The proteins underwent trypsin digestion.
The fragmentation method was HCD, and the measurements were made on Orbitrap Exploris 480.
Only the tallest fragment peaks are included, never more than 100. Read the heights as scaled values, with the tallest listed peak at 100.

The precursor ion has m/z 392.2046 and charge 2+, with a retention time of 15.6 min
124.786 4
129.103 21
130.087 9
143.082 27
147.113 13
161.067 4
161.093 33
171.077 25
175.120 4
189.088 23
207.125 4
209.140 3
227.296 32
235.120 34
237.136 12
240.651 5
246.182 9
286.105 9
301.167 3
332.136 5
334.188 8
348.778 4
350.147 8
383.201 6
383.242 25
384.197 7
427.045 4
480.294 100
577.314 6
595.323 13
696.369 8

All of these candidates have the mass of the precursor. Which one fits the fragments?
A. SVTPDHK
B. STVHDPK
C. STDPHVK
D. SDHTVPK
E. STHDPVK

Best fit: C
Matched b and y fragment ions: 2 for A, 4 for B, 8 for C, 2 for D and 5 for E.

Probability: 0.99
Fragment assignments: 129.103 [y1-H2O], 130.087 [y1-NH3], 147.113 [y1], 161.093 [a2], 171.077 [b2-H2O], 189.088 [b2], 207.125 [int(PH-CO)], 209.140 [int(HV-CO)], 235.120 [int(PH)], 237.136 [int(HV)], 240.651 [y4++], 246.182 [y2], 286.105 [b3-H2O], 334.188 [int(PHV)], 350.147 [int(DPH)], 383.201 [p-H2O++], 383.242 [y3], 480.294 [y4], 577.314 [y5-H2O], 595.323 [y5], 696.369 [y6]